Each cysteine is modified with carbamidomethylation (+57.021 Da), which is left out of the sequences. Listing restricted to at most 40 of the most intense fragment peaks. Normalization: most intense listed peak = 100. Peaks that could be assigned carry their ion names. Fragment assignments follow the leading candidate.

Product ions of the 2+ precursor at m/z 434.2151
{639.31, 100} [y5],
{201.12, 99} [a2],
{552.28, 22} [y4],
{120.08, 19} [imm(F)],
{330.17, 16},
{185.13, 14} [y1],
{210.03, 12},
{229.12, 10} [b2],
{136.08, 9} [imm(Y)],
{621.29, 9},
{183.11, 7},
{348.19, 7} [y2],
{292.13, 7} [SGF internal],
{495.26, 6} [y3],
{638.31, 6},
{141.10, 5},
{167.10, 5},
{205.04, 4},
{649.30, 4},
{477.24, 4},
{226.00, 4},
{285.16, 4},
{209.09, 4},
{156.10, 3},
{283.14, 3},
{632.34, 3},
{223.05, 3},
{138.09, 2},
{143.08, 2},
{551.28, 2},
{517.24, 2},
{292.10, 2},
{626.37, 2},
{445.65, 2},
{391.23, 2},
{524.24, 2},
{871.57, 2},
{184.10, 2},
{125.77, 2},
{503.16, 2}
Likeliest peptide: DLSGFYR(+10.01)
Confidence: confident, 99%
Modified residues: a heavy SILAC label on R7
Precursor error: -0.6 ppm
Share of listed intensity explained: 71%
Cleavages seen: 5 of 6
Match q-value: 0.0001
Source protein: Nuclear speckle splicing regulatory protein 1 (NSRP1, Q9H0G5)
Position in protein: 179-185
Protein's organism: Homo sapiens
Observed mass: 866.416 Da
Residues whose order the peaks leave open: D1-L2

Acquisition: The biological source of the sample is Homo sapiens. Protein cleavage by trypsin. Mass spectrometer: Orbitrap Fusion. Fragmentation method: HCD.